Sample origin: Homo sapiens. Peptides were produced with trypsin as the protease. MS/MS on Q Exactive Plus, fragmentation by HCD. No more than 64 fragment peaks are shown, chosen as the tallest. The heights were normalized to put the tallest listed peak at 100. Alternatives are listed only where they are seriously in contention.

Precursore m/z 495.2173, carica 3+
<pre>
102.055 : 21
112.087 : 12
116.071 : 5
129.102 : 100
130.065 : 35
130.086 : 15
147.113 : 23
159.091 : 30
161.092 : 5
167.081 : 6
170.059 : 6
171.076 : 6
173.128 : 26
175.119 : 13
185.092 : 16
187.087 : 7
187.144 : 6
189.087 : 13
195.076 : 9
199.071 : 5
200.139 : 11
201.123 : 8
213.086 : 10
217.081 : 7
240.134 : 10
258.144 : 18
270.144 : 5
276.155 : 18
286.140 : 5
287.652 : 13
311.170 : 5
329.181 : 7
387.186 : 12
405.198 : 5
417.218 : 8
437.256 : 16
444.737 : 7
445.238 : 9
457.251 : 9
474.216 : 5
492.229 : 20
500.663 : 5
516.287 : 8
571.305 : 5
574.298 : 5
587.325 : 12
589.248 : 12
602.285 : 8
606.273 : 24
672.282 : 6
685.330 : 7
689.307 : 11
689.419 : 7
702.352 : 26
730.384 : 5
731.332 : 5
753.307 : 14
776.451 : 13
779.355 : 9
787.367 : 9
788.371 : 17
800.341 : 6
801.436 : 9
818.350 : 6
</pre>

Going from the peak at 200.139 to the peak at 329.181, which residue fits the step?
Delta = 129.042; match: glutamate (E) (residue mass 129.043).

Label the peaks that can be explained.
imm E (102.055) | y1-H2O (129.102) | y1-NH3 (130.086) | y1 (147.113) | imm W (159.091) | b2 (200.139) | y2-H2O (258.144) | y2 (276.155) | b3-H2O (311.170) | b3 (329.181) | y3-H2O (387.186) | y3 (405.198) | y4-H2O (474.216) | y4 (492.229) | y5-NH3 (589.248) | y5 (606.273) | y6-CH4SO (689.307) | b6 (731.332) | y6 (753.307) | y7-CH4SO (818.350)

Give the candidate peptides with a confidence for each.
AKESWEM(ox)NSEEK, probability 99%
Likely interfering peptide: STVDAVQGGR, 2+, precursor 495.25. Ions: y1 (175.119) | b2 (189.087) | y4 (417.218) | y5 (516.287) | y6 (587.325) | y7 (702.352)